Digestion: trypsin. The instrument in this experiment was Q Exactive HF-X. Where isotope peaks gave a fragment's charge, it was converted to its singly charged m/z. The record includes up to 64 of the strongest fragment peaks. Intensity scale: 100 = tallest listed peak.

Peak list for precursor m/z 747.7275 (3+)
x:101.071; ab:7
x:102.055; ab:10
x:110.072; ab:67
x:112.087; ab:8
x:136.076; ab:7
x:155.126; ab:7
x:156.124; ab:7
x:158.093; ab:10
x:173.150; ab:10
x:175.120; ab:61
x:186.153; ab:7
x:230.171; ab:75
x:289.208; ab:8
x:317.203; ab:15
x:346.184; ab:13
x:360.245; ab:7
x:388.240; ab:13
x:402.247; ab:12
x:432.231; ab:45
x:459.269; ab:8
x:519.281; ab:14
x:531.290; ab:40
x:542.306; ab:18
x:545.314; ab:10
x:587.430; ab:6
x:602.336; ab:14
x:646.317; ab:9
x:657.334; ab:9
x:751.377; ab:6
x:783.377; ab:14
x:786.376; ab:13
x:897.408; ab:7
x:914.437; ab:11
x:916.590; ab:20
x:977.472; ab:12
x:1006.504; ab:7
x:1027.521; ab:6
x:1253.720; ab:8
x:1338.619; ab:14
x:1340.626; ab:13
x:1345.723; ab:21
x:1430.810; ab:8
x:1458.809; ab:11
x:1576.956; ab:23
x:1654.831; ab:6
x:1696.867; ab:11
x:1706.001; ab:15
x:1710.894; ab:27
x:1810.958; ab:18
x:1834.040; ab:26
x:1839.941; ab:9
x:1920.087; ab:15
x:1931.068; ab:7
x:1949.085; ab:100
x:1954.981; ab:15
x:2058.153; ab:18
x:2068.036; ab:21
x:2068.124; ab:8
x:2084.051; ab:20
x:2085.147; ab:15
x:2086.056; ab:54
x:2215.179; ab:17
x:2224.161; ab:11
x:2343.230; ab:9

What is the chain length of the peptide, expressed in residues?
The peptide is 15 residues long.

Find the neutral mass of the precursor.
It is 2240.161 Da, since (m/z − 1.00728) × 3 gives that value.

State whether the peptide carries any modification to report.
Yes. The peptide carries the following: a TMT 6/10/11-plex tag on the N-terminus, carbamidomethylation on C6 and a TMT 6/10/11-plex tag on K8.

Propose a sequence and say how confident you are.
[+229.1629]-SDLGPC[+57.0215]EK[+229.1629]IHDENLR (prob. 99%)

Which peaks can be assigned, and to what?
175.120 [y1], 402.247 [y3], 531.290 [y4], 646.317 [y5], 783.377 [y6], 1253.720 [y8], 1696.867 [y12], 317.203 [b1], 432.231 [b2], 545.314 [b3], 602.336 [b4], 1345.723 [b8], 1458.809 [b9], 1710.894 [b11], 1839.941 [b12], 158.093 [y1-NH3], 289.208 [a1], 1430.810 [a9], 102.055 [Imm-E], 110.072 [Imm-H], 112.087 [Imm-R-NH3], 230.171 [cleaved tag]